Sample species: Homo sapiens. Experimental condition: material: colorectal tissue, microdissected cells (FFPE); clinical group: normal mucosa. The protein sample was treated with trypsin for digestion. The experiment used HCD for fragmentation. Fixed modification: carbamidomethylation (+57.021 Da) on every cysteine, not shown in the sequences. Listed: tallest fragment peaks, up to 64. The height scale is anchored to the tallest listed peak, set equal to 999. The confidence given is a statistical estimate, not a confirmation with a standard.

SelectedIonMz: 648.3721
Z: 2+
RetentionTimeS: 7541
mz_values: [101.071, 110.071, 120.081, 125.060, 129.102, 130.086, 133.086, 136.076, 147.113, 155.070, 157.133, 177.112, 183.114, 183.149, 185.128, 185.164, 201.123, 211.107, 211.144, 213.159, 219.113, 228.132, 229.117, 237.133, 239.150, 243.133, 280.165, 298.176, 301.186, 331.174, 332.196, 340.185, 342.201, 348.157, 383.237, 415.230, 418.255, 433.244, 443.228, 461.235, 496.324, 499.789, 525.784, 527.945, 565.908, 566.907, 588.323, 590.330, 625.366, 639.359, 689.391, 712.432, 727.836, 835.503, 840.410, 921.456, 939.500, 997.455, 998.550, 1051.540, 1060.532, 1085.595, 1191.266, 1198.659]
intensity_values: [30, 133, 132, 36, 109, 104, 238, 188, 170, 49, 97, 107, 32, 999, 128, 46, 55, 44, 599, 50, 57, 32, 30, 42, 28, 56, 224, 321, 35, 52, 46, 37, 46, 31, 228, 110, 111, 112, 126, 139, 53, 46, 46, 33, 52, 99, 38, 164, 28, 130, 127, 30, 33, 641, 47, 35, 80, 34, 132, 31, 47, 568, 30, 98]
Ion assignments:
147.113: y1 +K
383.237: y3 +HV
496.324: y4 +I
625.366: y5 +E
835.503: y7 +PL
418.255: y7++
499.789: y8++ +Y
1085.595: y9 +S
211.144: b2 +PL
298.176: b3 +S
461.235: b4 +Y
525.784: b9++
129.102: y1-H2O
130.086: y1-NH3
280.165: b3-H2O
443.228: b4-H2O
183.149: a2
433.244: a4
639.359: precursor-H2O++
183.114: internal-LS-H2O
201.123: internal-LS
237.133: internal-HV
243.133: internal-LE
340.185: internal-PLE
348.157: internal-SYP
590.330: internal-PLEIH
110.071: H immonium
136.076: Y immonium
Best candidate: PLSYPLEIHVK (confidence 0.99)
Mods: none
Precursor mass error: +0.9 ppm
Backbone bonds with an ion: 8 of 10
From protein: Cadherin-17 (CDH17, Q12864)
Position in protein: 319-329
Residues the ladder does not order: P1-L2, P5-L6